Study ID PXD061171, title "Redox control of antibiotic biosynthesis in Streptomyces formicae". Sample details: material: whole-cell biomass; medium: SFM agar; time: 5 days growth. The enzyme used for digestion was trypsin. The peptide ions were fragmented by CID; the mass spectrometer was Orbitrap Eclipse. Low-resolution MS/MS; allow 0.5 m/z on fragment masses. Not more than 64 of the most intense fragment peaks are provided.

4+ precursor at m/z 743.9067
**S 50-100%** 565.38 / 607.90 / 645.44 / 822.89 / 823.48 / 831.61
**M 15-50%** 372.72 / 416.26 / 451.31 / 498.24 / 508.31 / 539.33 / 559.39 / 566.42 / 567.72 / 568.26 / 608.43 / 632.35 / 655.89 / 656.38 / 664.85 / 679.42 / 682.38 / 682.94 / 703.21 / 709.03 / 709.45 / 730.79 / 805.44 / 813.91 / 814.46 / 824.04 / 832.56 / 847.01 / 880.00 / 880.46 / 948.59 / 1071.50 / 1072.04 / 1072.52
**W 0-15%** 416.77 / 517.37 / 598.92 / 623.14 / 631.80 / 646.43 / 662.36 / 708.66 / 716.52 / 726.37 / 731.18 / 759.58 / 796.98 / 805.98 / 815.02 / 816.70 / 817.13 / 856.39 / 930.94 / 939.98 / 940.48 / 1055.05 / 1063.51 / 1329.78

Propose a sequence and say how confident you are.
{"(tmtpro)-LVQVSPANTNPALTQGPDWNGGK(tmtpro)": 0.99}

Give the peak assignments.
451.31 y1 | 508.31 y2 | 565.38 y3 | 679.42 y4 | 539.33 y7++ | 567.72 y8++ | 631.80 y9++ | 682.38 y10++ | 822.89 y13++ | 880.46 y14++ | 1071.50 y18++ | 517.37 b2 | 645.44 b3 | 831.61 b5 | 607.90 b9++ | 805.44 b13++ | 948.59 b16++ | 1055.05 b18++ | 662.36 y4-NH3 | 847.01 b14-H2O++ | 716.52 a4 | 566.42 y3 isotope | 646.43 b3 isotope | 832.56 b5 isotope

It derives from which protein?
Branched-chain amino acid ABC transporter, amino acid-binding protein (KY5_1964, A0A291Q5U5), residues 133 to 155.

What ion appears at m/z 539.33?
The ion y7++ accounts for m/z 539.33: the last 7 residues (PDWNGGK), charge 2+.

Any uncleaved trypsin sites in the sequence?
The peptide contains none.